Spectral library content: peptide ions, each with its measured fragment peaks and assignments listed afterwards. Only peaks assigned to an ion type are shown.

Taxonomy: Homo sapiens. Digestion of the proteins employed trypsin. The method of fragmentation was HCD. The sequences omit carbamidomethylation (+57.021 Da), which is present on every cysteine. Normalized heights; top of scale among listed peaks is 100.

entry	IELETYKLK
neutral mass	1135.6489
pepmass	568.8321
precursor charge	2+
[102.055,9] <imm(E)>
[129.103,42] <y1-H2O>
[130.087,8] <y1-NH3>
[136.076,12] <imm(Y)>
[147.113,12] <y1>
[215.139,91] <a2>
[243.134,100] <b2>
[260.197,6] <y2>
[356.218,6] <b3>
[388.292,10] <y3>
[447.769,12] <y7++>
[503.285,12] <y8-H2O++>
[512.290,7] <y8++>
[551.356,6] <y4>
[652.404,23] <y5>
[781.446,29] <y6>
[894.530,70] <y7>
[1023.573,27] <y8>
ID confidence: 99%

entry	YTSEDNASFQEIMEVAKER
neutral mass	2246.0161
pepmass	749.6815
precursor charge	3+
[120.081,12] <imm(F)>
[136.076,100] <imm(Y)>
[171.077,7] <int(TS-H2O)>
[175.119,11] <y1>
[189.087,10] <int(TS)>
[217.082,9] <int(SE)>
[237.124,73] <a2>
[247.108,12] <b2-H2O>
[265.119,28] <b2>
[304.163,3] <y2>
[334.140,7] <b3-H2O>
[432.257,7] <y3>
[492.211,3] <int(SFQE)>
[503.294,18] <y4>
[602.362,14] <y5>
[690.352,8] <y11++>
[690.855,11] <y11++ 13C>
[731.406,15] <y6>
[733.870,23] <y12++>
[769.389,14] <y13++>
[826.410,19] <y14++>
[862.445,28] <y7>
[883.923,27] <y15++>
[939.940,6] <y16-NH3++>
[948.442,9] <y16++>
[948.946,11] <y16++ 13C>
[975.531,15] <y8>
[982.955,7] <y17-H2O++>
[991.961,68] <y17++>
[1033.974,3] <y18-NH3++>
[1042.487,17] <y18++>
[1104.574,11] <y9>
[1232.633,12] <y10>
[1466.724,6] <y12>
ID confidence: 99%

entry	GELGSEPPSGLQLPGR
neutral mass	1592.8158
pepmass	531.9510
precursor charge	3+
[159.079,19] <a2>
[165.102,6] <y3++>
[171.115,4] <int(LG)>
[175.121,9] <y1>
[187.074,27] <b2>
[227.105,5] <int(EP)>
[232.144,5] <y2>
[282.149,6] <b3-H2O>
[300.159,6] <b3>
[312.171,10] <y3-NH3>
[329.197,72] <y3>
[339.171,4] <b4-H2O>
[387.191,4] <int(ELGS)>
[442.283,44] <y4>
[452.257,5] <int(PPSGL)>
[462.772,18] <y9++>
[502.295,18] <y10-H2O++>
[511.300,100] <y10++>
[553.319,12] <y5-NH3>
[555.249,8] <b6-H2O>
[570.343,50] <y5>
[573.257,5] <b6>
[580.316,14] <int(PPSGLQ)>
[683.429,7] <y6>
[740.450,16] <y7>
[827.483,20] <y8>
[893.407,6] <b10-H2O>
[906.526,4] <y9-H2O>
[911.421,13] <b10>
[924.538,28] <y9>
[1021.594,14] <y10>
ID confidence: 99%

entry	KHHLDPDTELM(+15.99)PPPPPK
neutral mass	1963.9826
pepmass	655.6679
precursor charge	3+
[129.103,5] <y1-H2O>
[213.087,6] <int(DP)>
[244.166,10] <y2>
[261.126,6] <int(LM(+15.99))>
[266.161,8] <b2>
[316.692,22] <y6++>
[341.218,28] <y3>
[366.177,6] <int(HLD)>
[390.211,6] <y7++>
[422.211,3] <b7++>
[438.271,65] <y4>
[472.731,3] <b8++>
[503.238,3] <int(HHLD)>
[516.305,8] <b4>
[528.247,12] <b9-H2O++>
[535.325,41] <y5>
[537.256,33] <b9++>
[584.790,8] <b10-H2O++>
[593.797,30] <b10++>
[613.324,3] <b5-H2O>
[631.334,29] <b5>
[632.379,100] <y6>
[658.310,11] <b11-H2O++>
[659.323,5] <y12-NH3++>
[667.313,35] <b11++>
[703.294,5] <int(PDTELM(+15.99))>
[715.414,5] <y7-CH4SO>
[779.412,22] <y7>
[843.408,8] <b7>
[892.494,8] <y8>
[1073.499,23] <b9>
[1186.590,8] <b10>
ID confidence: 99%

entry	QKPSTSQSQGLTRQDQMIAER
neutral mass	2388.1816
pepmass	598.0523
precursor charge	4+
[101.072,17] <a1>
[102.056,10] <imm(E)>
[104.053,7] <imm(M)>
[175.119,19] <y1>
[216.098,12] <int(SQ)>
[239.151,19] <b2-H2O>
[240.135,24] <b2-NH3>
[375.199,14] <y3>
[413.706,6] <b8-H2O++>
[488.283,13] <y4>
[509.930,6] <b14+++>
[619.325,10] <y5>
[624.313,19] <y10++>
[680.855,12] <y11++>
[709.366,100] <y12++>
[739.372,7] <b7-H2O>
[740.361,7] <b7-NH3>
[747.381,8] <y6>
[764.884,10] <y13-NH3++>
[773.396,26] <y13++>
[816.911,51] <y14++>
ID confidence: 99%